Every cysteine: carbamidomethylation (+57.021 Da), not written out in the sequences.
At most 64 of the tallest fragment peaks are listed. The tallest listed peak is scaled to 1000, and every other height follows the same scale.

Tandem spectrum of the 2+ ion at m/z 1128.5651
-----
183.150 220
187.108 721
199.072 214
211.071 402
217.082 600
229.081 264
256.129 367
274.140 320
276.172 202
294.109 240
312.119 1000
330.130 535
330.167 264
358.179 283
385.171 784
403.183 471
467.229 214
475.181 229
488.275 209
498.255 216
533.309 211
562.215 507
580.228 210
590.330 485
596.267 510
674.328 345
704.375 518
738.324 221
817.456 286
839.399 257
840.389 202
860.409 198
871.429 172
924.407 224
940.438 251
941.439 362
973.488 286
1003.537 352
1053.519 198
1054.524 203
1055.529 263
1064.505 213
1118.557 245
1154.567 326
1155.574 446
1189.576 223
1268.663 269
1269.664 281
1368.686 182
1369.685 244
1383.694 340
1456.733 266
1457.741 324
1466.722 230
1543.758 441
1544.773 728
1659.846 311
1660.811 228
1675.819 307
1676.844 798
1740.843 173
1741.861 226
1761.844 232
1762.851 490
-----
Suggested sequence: none found
Observed mass: 2255.116 Da

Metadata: Enzyme used for proteolysis: trypsin. Precursors were fragmented using HCD; instrument: Q Exactive.